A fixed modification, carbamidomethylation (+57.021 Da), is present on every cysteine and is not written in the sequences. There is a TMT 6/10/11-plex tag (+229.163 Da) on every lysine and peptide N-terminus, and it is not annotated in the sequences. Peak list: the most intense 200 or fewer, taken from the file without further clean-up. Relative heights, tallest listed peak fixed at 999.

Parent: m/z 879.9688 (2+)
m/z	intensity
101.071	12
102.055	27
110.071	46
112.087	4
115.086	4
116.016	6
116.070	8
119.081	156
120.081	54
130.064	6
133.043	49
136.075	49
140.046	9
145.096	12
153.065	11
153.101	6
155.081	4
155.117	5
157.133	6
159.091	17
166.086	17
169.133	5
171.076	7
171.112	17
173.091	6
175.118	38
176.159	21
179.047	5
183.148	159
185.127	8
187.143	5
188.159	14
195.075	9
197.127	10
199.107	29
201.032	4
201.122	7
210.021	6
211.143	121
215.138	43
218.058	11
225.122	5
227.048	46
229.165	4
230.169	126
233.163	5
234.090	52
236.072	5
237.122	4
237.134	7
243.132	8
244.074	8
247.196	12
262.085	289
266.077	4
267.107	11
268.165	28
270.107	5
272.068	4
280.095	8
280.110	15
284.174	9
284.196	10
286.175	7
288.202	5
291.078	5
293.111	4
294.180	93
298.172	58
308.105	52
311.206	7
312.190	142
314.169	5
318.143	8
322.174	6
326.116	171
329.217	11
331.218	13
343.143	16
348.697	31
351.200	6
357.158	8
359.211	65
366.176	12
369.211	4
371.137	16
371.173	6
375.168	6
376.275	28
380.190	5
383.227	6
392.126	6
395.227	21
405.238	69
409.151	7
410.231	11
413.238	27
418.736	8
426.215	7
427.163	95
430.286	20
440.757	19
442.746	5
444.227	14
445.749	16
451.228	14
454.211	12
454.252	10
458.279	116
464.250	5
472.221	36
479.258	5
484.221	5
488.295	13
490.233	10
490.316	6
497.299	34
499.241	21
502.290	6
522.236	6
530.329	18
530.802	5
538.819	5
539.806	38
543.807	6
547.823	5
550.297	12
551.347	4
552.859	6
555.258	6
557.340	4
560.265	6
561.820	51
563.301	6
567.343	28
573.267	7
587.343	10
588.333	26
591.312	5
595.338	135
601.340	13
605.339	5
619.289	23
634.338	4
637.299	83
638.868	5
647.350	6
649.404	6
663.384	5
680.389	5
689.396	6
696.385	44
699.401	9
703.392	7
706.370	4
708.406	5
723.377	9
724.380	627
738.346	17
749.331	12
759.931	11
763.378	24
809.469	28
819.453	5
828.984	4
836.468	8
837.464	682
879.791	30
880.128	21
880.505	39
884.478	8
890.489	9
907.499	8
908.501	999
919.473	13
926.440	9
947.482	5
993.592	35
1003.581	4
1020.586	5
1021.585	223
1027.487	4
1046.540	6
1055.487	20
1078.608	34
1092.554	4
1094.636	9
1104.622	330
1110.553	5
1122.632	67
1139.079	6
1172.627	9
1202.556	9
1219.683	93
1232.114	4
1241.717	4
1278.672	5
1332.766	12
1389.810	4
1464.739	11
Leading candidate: EVHELAITPITCF (firm, 99%)
Formula: C77[13C]4H128N17[15N]O23S | Calculated mass: 1757.9225 Da | Mass error: +0.3 ppm | Matched intensity: 78% | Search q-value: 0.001 | Taxon: Nematostella vectensis | Cleavage: one end was not made by the enzyme
Fragment annotation: b6 at 908.501; b5 at 837.464; b4 at 724.380; b8-H2O at 1104.622; int(TC) at 262.085; b7 at 1021.585; y2 at 326.116; int(PI-CO) at 183.148; int(ITP) at 312.190; b3 at 595.338; cleaved tag at 230.169; int(PI) at 211.143; b2 at 458.279; y3 at 427.163; int(ITP-H2O) at 294.180; b9 at 1219.683; y5 at 637.299; b8 at 1122.632; b1 at 359.211; imm F at 120.081; y2-H2O at 308.105; int(TC-CO) at 234.090; b8 2+ at 561.820; imm C(cam) at 133.043; imm H at 110.071; a4 at 696.385; int(IT) at 215.138; a6 at 880.505; int(PITC) at 472.221; a7 at 993.592; int(TP) at 199.107; a3 at 567.343; a5 at 809.469; int(AIT-H2O) at 268.165; imm E at 102.055; int(TPIT) at 413.238; y5-H2O at 619.289; a2 at 430.286; y6 at 738.346; y1 at 166.086; int(TP-CO) at 171.112; b6-H2O 2+ at 445.749; int(HELA) at 451.228; a1 at 331.218; b9-H2O 2+ at 601.340; int(VHE) at 366.176; b10 at 1332.766; int(HE) at 267.107; int(IT-H2O) at 197.127; a8 at 1094.636; b6-H2O at 890.489; int(LA) at 185.127; int(ITC-H2O) at 357.158; int(EL) at 243.132; int(TC-H2O) at 244.074; int(AIT) at 286.175; int(VH) at 237.134; y3-H2O at 409.151; y4-H2O at 522.236; int(AITP) at 383.227; int(LA-CO) at 157.133; int(ITC) at 375.168; b7-H2O 2+ at 502.290; int(EL-H2O) at 225.122; int(ELA) at 314.169; int(HEL) at 380.190; int(IT-CO) at 187.143; b11-H2O 2+ at 708.406; int(VHEL) at 479.258; b5-H2O at 819.453; b7-H2O at 1003.581; b4-H2O at 706.370

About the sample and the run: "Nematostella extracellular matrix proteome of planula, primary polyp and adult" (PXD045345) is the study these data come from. The specimen is from Nematostella vectensis. Experimental condition: material: decellularized mesoglea (extracellular matrix). Protein cleavage by trypsin. Instrument used: Q Exactive.